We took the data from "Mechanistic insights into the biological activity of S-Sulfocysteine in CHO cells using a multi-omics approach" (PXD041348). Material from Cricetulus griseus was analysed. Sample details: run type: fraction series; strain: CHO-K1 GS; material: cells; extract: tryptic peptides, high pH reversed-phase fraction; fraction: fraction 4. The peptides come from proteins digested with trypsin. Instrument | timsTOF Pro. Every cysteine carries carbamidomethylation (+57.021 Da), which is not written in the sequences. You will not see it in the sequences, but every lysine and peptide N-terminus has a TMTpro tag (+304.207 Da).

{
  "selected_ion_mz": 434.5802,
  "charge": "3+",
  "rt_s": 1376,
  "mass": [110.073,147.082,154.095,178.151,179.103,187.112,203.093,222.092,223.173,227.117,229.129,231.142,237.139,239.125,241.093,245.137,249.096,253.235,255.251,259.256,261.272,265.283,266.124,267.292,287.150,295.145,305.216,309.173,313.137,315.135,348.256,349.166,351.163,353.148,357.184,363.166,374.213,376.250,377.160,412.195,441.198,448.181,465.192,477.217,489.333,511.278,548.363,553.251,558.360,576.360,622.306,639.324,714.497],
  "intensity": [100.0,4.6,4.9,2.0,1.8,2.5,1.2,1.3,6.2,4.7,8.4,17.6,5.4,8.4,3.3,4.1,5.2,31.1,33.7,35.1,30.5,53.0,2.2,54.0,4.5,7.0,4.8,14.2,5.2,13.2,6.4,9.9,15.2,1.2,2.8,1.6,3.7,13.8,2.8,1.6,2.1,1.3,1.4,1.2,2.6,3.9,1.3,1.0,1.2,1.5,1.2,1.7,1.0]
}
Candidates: {"ALSSQHQAR": "secure, 99%"}
Modified residues: only the fixed ones | Formula: C48[13C]7H93N17[15N]2O17 | Share of listed intensity explained: 27% | Cleavages seen: 6 of 8 | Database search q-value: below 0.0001 | Measured neutral mass: 1300.719 Da
Assigned peaks:
374.21,y(3) +QAR
511.28,y(4) +H
639.32,y(5) +Q
376.25,b(1) +A
489.33,b(2) +L
576.36,b(3) +S
229.13,y(2)-NH3
357.18,y(3)-NH3
622.31,y(5)-NH3
558.36,b(3)-H2O
348.26,a(1)
548.36,a(3)
110.07,immonium H